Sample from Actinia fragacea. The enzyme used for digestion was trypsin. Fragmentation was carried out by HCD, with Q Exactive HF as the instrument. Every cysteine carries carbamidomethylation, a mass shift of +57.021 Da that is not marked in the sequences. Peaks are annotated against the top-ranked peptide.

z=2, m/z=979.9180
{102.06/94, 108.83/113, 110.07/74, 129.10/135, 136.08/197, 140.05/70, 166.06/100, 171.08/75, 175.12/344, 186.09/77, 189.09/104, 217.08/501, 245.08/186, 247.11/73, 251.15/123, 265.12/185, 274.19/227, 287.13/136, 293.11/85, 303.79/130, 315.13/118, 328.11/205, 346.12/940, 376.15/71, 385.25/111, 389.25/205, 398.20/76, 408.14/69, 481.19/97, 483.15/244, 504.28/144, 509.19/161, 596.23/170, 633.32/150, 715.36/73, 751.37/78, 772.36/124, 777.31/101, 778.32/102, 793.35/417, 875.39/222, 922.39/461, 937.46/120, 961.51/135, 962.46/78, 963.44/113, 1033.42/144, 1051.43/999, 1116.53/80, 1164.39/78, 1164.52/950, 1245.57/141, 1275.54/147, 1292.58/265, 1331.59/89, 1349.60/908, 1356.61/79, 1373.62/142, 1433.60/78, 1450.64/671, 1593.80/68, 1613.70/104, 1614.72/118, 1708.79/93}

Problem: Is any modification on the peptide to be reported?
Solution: Yes. Present: deamidation on Q10.

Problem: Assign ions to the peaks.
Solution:
ion	m/z
y1 +R	175.12
y3 +TI	389.25
y4 +D	504.28
y5 +E	633.32
y6 +C	793.35
y7 +Q(+0.98)	922.39
y8 +E	1051.43
y9 +L	1164.52
y10 +Q	1292.58
y11 +G	1349.60
y12 +T	1450.64
y13 +Y	1613.70
b2 +TD	217.08
b3 +E	346.12
b4 +Y	509.19
y8-H2O	1033.42
y11-H2O	1331.59
b3-H2O	328.11
a2	189.09
a4	481.19
int. GQ	186.09
int. DE	245.08
int. YT-H2O	247.11
int. YT	265.12
int. TGQ	287.13
int. EY	293.11
int. DEY	408.14
Imm-E	102.06
Imm-Y	136.08
y13 isotope	1614.72

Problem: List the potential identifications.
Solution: TDEYTGQLEQ(+0.98)CEDTIR, 0.99

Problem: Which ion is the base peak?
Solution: m/z 1051.43 = y8; the last 8 residues (EQCEDTIR), charge 1+.

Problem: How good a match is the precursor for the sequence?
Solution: Error in ppm: +0.2 (calculated m/z 979.9178).